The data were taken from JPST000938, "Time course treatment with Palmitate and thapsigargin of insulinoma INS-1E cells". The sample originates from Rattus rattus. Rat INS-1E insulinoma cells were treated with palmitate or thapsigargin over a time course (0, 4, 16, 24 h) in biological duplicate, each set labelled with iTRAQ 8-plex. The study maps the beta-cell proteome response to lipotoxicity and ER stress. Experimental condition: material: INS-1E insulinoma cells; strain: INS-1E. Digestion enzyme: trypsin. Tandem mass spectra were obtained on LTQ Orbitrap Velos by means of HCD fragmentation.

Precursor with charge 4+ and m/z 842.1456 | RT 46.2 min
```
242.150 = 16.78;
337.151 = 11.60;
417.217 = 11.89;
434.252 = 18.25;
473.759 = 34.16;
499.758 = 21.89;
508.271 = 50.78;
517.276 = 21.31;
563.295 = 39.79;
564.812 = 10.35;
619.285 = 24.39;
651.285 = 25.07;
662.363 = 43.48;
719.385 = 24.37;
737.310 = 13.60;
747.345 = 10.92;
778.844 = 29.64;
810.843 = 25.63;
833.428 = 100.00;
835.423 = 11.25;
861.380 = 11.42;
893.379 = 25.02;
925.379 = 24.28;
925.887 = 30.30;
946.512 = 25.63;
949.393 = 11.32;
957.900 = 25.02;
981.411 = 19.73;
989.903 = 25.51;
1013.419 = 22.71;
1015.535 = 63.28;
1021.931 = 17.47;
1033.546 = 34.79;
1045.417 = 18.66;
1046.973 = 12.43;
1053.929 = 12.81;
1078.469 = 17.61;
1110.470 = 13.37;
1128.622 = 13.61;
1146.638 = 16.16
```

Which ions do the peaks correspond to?
242.150 internal LQ | 434.252 b1 | 563.295 b2 | 619.285 y10-CH4SO++ | 651.285 y10++ | 662.363 b3 | 719.385 b4 | 737.310 y12++ | 778.844 y13-CH4SO++ | 810.843 y13++ | 833.428 b5 | 835.423 y6 | 893.379 y15-CH4SO++ | 925.379 y15++ | 925.887 y15++ iso1 | 946.512 b6 | 957.900 y16-CH4SO++ | 989.903 y16++ | 1015.535 b7-H2O | 1021.931 y17-CH4SO++ | 1033.546 b7 | 1045.417 y17-NH3++ | 1053.929 y17++ | 1078.469 y18-CH4SO++ | 1110.470 y18++ | 1128.622 b8-H2O | 1146.638 b8

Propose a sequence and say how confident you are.
[iTRAQ8plex]-EEVGNISILQENDFGDFGM[Oxidation]DDREIM[Oxidation]R [0.99]

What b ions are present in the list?
b1, b2, b3, b4, b5, b6, b7 and b8.

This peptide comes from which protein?
RAD21 homolog (S. pombe) (Rad21, A0A8I6ANZ0, Rattus norvegicus), residues 147 to 172.

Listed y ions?
y6, y10, y12, y13, y15, y16, y17 and y18.